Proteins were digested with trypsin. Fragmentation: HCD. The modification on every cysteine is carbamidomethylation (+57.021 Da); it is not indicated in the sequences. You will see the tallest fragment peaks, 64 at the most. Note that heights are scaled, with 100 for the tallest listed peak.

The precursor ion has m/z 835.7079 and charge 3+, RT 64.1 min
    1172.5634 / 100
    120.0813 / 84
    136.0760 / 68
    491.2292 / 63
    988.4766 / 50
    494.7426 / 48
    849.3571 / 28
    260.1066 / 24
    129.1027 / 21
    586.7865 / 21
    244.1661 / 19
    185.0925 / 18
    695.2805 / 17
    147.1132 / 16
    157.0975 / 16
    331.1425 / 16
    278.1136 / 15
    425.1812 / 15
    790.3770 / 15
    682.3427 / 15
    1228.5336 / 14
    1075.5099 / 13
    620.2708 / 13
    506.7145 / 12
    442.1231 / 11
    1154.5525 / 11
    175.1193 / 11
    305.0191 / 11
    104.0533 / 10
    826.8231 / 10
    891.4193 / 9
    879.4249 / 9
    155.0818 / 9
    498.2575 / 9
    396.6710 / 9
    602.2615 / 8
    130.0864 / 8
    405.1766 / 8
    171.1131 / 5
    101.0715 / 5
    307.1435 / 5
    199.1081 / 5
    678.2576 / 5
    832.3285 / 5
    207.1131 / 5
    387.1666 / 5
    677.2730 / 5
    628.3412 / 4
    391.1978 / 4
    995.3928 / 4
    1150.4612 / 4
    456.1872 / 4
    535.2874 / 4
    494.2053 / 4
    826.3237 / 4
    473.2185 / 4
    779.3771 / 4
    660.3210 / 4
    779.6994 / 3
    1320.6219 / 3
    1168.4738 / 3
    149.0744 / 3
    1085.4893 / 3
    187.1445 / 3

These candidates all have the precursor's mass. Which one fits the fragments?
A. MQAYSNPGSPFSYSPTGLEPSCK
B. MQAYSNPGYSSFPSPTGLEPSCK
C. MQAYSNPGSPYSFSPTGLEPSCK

(B)
Matched b and y ions by option: 14 for A, 17 for B and 14 for C.

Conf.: almost certain
Matched peaks: 101.07 immonium Q | 104.05 immonium M | 120.08 immonium F | 129.10 y1-H2O | 130.09 y1-NH3 | 136.08 immonium Y | 147.11 y1 | 155.08 internal PG | 157.10 internal PS-CO | 171.11 internal GL | 185.09 internal PS | 199.11 internal PT | 260.11 b2 | 307.14 y2 | 331.14 b3 | 405.18 internal PGYS | 473.22 y4-H2O | 491.23 y4 | 494.21 b4 | 494.74 y9++ | 498.26 internal PTGLE | 586.79 y11++ | 602.26 y5-H2O | 620.27 y5 | 660.32 y12++ | 677.27 b6-H2O | 678.26 b6-NH3 | 695.28 b6 | 790.38 y7 | 832.33 b8-NH3 | 849.36 b8 | 891.42 y8 | 988.48 y9 | 995.39 b9-NH3 | 1075.51 y10 | 1154.55 y11-H2O | 1168.47 b11-H2O | 1172.56 y11